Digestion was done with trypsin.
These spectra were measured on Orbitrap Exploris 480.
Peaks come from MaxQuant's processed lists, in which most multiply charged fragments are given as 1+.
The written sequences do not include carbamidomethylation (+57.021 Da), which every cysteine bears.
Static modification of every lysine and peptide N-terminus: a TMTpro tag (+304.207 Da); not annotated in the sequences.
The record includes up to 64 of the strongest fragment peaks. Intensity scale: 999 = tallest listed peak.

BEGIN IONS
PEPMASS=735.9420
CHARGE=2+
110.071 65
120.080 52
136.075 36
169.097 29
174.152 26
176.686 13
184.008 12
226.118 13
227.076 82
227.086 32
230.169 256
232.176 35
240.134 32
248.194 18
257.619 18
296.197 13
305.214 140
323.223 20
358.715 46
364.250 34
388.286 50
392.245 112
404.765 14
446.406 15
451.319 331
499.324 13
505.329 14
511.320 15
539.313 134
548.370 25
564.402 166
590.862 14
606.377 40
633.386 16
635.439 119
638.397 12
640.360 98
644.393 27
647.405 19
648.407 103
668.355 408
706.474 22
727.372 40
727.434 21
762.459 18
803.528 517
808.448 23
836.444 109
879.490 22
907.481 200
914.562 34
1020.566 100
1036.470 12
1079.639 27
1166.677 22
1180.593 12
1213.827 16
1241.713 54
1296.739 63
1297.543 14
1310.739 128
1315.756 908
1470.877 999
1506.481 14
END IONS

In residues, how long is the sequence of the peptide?
Length: 8 residues.

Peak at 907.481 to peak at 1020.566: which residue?
The gap amounts to 113.085; the matching residue is leucine or isoleucine (L/I) at residue mass 113.084.

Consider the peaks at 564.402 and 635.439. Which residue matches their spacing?
Measured gap 71.037 versus residue mass 71.037: a match to alanine (A).

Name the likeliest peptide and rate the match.
SFEPAALK
Conf.: 0.99

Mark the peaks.
precursor 1470.88, y(5) 803.53, b(3) 668.36, y(1) 451.32, b(6) 907.48, y(2) 564.40, tag ion 305.21, b(2) 539.31, y(3) 635.44, b(1) 392.25, b(5) 836.44, b(7) 1020.57, a(3) 640.36, Imm-F 120.08, y(6)-H2O 914.56, a(1) 364.25, PAA internal 240.13, PA internal 169.10, y(7) 1079.64, a(5) 808.45, a(6) 879.49, y(4) 706.47, precursor-NH3 2+ 727.43, a(2) 511.32

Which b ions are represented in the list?
b1, b2, b3, b5, b6 and b7.

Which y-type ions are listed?
y1, y2, y3, y4, y5 and y7.